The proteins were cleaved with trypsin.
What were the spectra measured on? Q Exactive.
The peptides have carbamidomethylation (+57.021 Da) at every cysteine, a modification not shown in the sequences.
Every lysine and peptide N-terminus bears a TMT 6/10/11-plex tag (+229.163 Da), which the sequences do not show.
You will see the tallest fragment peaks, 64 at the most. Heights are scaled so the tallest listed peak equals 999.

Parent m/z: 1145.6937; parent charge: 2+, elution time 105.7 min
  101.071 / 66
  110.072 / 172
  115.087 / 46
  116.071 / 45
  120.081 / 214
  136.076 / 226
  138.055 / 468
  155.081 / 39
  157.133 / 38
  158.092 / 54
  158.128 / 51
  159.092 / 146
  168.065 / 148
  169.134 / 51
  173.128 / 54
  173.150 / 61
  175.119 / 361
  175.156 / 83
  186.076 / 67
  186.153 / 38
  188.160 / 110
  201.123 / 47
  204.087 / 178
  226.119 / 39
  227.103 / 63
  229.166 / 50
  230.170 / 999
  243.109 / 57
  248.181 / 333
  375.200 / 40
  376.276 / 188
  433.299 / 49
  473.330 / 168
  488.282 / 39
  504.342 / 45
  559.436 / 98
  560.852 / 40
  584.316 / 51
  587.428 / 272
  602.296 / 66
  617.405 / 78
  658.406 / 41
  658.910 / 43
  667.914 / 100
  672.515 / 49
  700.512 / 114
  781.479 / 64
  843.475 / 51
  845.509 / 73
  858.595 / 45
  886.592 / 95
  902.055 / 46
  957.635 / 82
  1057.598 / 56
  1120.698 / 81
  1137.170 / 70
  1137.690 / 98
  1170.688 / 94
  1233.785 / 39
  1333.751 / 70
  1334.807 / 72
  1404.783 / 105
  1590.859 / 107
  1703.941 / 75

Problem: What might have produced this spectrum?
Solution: {"KLWAYLTINQLLAER": "99%"}

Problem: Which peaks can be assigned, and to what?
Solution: y1 = 175.119 | y3 = 375.200 | y4 = 488.282 | y7 = 843.475 | y9 = 1057.598 | y10 = 1170.688 | y11 = 1333.751 | y12 = 1404.783 | y13 = 1590.859 | y14 = 1703.941 | b1 = 587.428 | b2 = 700.512 | b3 = 886.592 | b4 = 957.635 | b5 = 1120.698 | b6 = 1233.785 | b7 = 1334.807 | b7(2+) = 667.914 | b9(2+) = 781.479 | b10(2+) = 845.509 | b11(2+) = 902.055 | y1-NH3 = 158.092 | b7-H2O(2+) = 658.910 | a1 = 559.436 | a2 = 672.515 | a3 = 858.595 | p-NH3(2+) = 1137.170 | imm. Q = 101.071 | imm. Y = 136.076 | imm. W = 159.092 | cleaved tag = 230.170